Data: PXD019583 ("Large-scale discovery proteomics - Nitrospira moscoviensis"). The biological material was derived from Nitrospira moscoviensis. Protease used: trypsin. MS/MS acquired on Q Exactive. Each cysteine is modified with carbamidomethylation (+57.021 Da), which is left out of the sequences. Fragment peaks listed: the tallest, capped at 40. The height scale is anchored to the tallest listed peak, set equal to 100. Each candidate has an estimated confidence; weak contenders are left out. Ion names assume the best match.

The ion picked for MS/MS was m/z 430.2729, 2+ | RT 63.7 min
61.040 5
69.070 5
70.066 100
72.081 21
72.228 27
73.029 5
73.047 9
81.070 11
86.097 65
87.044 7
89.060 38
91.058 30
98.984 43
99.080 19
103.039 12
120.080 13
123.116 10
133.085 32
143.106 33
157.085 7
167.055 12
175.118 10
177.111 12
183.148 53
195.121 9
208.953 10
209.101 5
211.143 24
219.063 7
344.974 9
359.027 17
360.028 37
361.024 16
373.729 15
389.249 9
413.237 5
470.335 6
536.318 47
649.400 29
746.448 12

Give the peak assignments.
175.118 = y1, 389.249 = y3, 536.318 = y4, 649.400 = y5, 746.448 = y6, 373.729 = y6(2+), 211.143 = b2, 183.148 = a2, 70.066 = imm. P, 86.097 = imm. L/I, 120.080 = imm. F

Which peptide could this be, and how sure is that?
LPLFTLR (confidence 0.99)

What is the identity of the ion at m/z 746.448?
The ion y6 gives the peak at m/z 746.448; it corresponds to the last 6 residues (PLFTLR), charge 1+.

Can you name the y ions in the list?
y1, y3, y4, y5 and y6.